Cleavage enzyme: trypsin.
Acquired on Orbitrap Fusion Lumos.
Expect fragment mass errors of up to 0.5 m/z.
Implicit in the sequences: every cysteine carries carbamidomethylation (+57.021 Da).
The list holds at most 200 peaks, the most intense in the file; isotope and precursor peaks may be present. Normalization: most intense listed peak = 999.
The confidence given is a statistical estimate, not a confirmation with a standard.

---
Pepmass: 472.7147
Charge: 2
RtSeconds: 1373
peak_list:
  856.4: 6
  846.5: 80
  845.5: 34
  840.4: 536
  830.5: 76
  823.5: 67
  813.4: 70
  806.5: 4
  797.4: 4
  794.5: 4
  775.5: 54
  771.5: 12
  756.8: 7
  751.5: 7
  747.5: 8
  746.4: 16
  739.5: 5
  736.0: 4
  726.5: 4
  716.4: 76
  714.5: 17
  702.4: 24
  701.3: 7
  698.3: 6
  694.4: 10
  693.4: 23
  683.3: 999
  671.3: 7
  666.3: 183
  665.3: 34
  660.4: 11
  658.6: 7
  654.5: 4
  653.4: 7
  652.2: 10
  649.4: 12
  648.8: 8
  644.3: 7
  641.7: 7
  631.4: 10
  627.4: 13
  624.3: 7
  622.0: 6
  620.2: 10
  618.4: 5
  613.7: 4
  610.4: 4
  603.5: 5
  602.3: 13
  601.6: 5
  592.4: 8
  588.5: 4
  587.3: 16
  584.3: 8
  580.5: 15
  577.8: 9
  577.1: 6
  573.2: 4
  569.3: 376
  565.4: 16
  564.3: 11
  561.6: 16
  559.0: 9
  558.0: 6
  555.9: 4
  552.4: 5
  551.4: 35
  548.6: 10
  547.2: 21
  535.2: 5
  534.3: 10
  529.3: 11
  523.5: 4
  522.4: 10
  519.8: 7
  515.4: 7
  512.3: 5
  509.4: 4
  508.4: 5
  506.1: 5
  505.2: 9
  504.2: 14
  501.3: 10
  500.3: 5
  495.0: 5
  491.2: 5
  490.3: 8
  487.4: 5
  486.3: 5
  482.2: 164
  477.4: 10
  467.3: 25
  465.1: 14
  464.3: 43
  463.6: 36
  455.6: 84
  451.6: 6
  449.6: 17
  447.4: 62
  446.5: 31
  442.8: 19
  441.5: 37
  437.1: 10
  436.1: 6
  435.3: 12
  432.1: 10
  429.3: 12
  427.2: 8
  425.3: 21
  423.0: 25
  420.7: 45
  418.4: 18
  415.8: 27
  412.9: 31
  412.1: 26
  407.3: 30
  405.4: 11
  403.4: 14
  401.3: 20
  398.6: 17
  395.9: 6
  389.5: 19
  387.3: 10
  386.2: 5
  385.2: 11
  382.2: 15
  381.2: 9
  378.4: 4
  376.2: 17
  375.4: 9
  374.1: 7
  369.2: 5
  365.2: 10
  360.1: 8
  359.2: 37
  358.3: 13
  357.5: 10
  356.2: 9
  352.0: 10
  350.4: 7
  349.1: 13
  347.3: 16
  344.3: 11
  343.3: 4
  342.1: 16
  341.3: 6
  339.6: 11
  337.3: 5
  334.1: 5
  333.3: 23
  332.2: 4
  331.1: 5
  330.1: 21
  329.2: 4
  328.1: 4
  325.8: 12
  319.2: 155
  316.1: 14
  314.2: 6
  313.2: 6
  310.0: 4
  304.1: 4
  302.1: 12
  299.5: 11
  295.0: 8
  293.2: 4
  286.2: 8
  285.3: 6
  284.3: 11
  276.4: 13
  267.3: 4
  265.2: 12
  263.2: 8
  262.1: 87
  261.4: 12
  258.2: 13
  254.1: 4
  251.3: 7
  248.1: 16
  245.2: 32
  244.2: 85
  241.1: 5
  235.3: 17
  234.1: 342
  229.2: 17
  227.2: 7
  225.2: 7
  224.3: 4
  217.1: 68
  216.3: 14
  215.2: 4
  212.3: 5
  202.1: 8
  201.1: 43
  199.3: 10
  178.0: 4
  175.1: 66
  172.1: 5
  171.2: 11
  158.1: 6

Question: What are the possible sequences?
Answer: NFNSYGSR
Estimated probability: 0.99

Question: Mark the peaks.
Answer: 175.1 is y1, 234.1 is a2, 244.2 is y2-H2O or b2-H2O, 262.1 is y2 or b2, 319.2 is y3, 359.2 is b3-NH3, 360.1 is b3-NH3 13C, 415.8 is y7++, 482.2 is y4, 551.4 is y5-H2O, 552.4 is y5-H2O 13C, 569.3 is y5, 666.3 is b6-NH3 or y6-NH3, 683.3 is y6, 813.4 is y7-NH3, 830.5 is y7